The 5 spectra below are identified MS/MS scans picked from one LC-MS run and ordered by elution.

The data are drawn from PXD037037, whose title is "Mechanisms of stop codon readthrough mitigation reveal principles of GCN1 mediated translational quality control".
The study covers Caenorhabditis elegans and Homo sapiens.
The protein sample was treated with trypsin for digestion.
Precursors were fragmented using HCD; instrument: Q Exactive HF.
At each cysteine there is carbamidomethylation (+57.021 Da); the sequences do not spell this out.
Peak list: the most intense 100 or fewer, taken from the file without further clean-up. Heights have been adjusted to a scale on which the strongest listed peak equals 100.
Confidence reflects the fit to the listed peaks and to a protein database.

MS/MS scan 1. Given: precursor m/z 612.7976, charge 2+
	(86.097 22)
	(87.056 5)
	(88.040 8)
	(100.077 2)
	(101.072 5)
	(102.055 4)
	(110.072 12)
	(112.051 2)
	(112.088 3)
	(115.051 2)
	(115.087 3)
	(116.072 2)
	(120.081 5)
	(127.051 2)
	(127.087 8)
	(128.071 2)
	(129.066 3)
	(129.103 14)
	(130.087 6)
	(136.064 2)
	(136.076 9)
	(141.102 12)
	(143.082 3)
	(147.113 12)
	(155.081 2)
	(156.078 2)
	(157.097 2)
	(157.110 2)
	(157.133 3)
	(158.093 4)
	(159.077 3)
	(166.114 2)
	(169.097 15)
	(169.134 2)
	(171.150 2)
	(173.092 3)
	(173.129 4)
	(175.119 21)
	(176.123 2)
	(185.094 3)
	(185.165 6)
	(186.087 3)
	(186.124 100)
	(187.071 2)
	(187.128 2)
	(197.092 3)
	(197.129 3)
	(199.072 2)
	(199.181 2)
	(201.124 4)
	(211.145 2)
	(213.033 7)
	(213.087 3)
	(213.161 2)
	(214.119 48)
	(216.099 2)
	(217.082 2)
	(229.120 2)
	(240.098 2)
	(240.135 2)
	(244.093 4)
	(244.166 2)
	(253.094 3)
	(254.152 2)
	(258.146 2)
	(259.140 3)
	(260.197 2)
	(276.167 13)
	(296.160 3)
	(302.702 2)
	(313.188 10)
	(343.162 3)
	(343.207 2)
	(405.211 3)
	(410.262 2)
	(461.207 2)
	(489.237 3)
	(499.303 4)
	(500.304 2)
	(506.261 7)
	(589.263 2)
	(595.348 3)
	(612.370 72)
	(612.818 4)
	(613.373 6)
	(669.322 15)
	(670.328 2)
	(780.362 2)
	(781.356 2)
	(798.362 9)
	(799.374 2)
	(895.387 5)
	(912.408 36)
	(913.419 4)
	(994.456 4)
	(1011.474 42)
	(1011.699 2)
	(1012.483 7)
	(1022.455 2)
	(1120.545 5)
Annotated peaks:
* 175.119 = y1
* 276.167 = y2
* 405.211 = y3
* 506.261 = y4
* 669.322 = y5
* 798.362 = y6
* 912.408 = y7
* 1011.474 = y8
* 214.119 = b2
* 313.188 = b3
* 157.110 = y1-H2O
* 158.093 = y1-NH3
* 259.140 = y2-NH3
* 895.387 = y7-NH3
* 994.456 = y8-NH3
* 197.092 = b2-NH3
* 296.160 = b3-NH3
* 87.056 = a1
* 186.124 = a2
* 216.099 = int(NE-CO)
* 244.093 = int(NE)
* 343.162 = int(VNE)
* 102.055 = immonium E
* 112.088 = immonium R-NH3
* 136.076 = immonium Y
* 176.123 = y1 M+1
* 187.128 = a2 M+1
* 670.328 = y5 M+1
* 913.419 = y7 M+1
* 1012.483 = y8 M+1
Best candidate: NVVNEYTETR, near certain

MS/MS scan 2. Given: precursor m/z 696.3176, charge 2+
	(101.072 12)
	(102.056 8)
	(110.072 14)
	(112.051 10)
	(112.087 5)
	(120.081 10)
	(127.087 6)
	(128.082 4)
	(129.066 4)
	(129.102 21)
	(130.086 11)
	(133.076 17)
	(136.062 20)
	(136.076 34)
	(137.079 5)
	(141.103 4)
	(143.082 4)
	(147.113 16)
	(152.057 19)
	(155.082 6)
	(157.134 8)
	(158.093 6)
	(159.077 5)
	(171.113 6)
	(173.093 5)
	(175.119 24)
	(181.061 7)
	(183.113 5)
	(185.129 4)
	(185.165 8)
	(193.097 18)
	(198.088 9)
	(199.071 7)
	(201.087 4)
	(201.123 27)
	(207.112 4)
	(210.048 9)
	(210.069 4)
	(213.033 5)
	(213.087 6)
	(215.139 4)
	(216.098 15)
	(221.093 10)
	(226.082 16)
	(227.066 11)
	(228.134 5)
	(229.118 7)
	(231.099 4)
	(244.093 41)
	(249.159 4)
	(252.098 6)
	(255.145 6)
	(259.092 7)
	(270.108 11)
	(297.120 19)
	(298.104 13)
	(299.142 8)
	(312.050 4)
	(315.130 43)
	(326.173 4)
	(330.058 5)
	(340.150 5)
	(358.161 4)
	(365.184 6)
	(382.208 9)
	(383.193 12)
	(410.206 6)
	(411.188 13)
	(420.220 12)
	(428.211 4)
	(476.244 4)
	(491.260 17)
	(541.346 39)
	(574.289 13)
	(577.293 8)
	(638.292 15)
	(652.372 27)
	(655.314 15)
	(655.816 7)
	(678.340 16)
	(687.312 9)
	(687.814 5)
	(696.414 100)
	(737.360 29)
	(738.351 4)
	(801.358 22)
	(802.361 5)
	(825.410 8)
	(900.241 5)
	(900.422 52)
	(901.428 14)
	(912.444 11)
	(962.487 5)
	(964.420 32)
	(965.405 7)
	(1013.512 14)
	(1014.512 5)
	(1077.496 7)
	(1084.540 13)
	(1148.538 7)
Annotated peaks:
* 175.119 = y1
* 420.220 = y4
* 491.260 = y5
* 638.292 = y6
* 801.358 = y7
* 964.420 = y8
* 1077.496 = y9
* 1148.538 = y10
* 244.093 = b2
* 315.130 = b3
* 428.211 = b4
* 158.093 = y1-NH3
* 737.360 = y7-CH4SO
* 900.422 = y8-CH4SO
* 1013.512 = y9-CH4SO
* 1084.540 = y10-CH4SO
* 226.082 = b2-H2O
* 227.066 = b2-NH3
* 297.120 = b3-H2O
* 298.104 = b3-NH3
* 410.206 = b4-H2O
* 411.188 = b4-NH3
* 101.072 = a1
* 216.098 = a2
* 687.312 = p-H2O++
* 112.087 = immonium R-NH3
* 136.076 = immonium Y
* 137.079 = immonium Y M+1
* 687.814 = p-H2O++ M+1
* 802.361 = y7 M+1
* 901.428 = y8-CH4SO M+1
* 1014.512 = y9-CH4SO M+1
Best candidate: QDAIYYM(+15.99)AGTSR, near certain

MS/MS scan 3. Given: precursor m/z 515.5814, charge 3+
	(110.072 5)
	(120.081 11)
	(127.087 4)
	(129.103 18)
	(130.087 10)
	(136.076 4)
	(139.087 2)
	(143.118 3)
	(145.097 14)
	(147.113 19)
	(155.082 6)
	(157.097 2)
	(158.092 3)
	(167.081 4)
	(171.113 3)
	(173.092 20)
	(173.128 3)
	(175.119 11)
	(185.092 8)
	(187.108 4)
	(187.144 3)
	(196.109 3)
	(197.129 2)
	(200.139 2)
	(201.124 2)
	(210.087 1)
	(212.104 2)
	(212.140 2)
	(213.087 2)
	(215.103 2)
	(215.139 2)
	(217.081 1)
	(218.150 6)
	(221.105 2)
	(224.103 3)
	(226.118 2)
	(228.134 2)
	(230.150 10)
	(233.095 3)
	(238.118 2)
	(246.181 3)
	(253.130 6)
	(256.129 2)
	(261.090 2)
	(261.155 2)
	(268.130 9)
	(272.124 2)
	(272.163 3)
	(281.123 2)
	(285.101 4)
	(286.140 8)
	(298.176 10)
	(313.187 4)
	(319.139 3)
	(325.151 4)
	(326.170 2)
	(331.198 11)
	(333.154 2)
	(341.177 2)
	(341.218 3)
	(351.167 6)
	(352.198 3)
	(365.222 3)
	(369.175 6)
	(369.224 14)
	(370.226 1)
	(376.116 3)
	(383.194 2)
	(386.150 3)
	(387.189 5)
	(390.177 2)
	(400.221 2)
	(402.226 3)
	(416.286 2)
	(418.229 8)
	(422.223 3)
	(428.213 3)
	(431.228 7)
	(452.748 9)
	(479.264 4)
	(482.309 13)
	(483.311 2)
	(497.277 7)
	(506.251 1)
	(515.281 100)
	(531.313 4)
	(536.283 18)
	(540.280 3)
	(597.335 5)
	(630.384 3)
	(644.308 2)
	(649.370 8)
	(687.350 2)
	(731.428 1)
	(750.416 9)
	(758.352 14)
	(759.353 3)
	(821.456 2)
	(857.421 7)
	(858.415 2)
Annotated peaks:
* 147.113 = y1
* 246.181 = y2
* 416.286 = y4
* 531.313 = y5
* 630.384 = y6
* 731.428 = y7
* 285.101 = b2
* 386.150 = b3
* 129.103 = y1-H2O
* 130.087 = y1-NH3
* 221.105 = b2-CH4SO
* 110.072 = immonium H
Best candidate: M(+15.99)HTPDDTTVDGIVK, very likely

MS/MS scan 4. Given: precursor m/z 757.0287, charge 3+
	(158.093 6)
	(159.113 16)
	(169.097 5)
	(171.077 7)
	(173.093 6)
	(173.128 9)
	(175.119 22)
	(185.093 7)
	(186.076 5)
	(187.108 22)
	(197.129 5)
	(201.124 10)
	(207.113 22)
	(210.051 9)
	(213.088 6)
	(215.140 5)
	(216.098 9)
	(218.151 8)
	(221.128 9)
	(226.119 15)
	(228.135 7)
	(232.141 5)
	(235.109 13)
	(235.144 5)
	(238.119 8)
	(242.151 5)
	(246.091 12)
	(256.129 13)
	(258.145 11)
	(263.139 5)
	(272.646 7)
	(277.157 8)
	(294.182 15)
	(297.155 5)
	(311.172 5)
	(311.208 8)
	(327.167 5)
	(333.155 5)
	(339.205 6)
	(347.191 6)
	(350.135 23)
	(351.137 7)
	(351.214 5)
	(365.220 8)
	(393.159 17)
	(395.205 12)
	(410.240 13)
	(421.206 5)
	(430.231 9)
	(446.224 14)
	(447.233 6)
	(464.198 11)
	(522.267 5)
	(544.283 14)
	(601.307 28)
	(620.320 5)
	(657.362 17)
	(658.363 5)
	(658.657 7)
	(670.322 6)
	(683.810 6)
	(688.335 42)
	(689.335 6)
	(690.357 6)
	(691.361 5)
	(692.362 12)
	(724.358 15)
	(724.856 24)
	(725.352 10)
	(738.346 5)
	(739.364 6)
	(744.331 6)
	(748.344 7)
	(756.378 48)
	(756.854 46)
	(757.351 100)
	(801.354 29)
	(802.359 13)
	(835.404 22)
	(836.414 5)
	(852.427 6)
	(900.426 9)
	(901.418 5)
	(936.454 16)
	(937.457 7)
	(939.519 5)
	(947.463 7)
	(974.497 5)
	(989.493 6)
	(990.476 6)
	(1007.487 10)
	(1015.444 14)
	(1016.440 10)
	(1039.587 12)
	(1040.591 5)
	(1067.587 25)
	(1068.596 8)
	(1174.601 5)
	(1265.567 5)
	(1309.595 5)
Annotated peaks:
* 175.119 = y1
* 544.283 = y5
* 272.646 = y5++
* 601.307 = y6
* 688.335 = y7
* 835.404 = y8
* 936.454 = y9
* 1007.487 = y10
* 1265.567 = y14
* 201.124 = b2
* 158.093 = y1-NH3
* 670.322 = y7-H2O
* 989.493 = y10-H2O
* 990.476 = y10-NH3
* 900.426 = b9-NH3
* 173.128 = a2
* 216.098 = int(GSA)
* 689.335 = y7 M+1
* 836.414 = y8 M+1
* 937.457 = y9 M+1
Best candidate: LSETATNLSSGGGSATFSGPSGQR, very likely

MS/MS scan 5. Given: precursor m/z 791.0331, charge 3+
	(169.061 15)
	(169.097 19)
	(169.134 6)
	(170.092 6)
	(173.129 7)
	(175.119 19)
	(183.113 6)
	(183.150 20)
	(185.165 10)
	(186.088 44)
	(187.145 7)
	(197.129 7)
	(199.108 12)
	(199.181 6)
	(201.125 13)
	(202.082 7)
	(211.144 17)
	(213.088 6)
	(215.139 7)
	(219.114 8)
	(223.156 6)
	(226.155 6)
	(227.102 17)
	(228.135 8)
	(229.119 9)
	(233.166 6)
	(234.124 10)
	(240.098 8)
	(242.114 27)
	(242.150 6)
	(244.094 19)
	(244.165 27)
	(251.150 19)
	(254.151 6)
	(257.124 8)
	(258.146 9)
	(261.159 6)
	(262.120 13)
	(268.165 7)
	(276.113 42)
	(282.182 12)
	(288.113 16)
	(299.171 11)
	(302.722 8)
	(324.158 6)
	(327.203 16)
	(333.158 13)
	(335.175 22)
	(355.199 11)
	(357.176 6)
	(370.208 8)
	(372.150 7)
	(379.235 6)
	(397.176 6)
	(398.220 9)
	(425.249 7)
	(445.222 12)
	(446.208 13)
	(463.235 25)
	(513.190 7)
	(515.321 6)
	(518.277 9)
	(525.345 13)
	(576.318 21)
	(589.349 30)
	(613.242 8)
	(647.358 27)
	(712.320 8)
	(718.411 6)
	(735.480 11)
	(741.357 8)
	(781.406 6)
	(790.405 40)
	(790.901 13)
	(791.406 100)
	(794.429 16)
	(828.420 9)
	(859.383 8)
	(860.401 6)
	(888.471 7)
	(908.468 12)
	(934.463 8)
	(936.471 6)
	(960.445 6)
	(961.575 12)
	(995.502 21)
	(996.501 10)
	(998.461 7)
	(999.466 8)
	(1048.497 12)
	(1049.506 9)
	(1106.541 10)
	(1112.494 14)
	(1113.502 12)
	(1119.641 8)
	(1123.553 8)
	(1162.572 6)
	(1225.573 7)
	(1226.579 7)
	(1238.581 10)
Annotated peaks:
* 335.175 = y3
* 463.235 = y4
* 576.318 = y5
* 647.358 = y6
* 794.429 = y7
* 908.468 = y8
* 995.502 = y9
* 1123.553 = y10
* 1238.581 = y11
* 186.088 = b2
* 299.171 = b3
* 741.357 = b7
* 445.222 = y4-H2O
* 446.208 = y4-NH3
* 1106.541 = y10-NH3
* 169.061 = b2-NH3
* 397.176 = b4-NH3
* 333.158 = int(AFN)
* 357.176 = int(QLD)
* 370.208 = int(AIQG)
* 372.150 = int(DQQ)
* 996.501 = y9 M+1
Best candidate: GQLDQQAFNMDQSNFAIQGMK, near certain
Probably mixed in: SGPLLNFM(+15.99)ADLEEK/2 at m/z 790.39, with b3 242.114, b4 355.199, y9 1112.494, y10 1225.573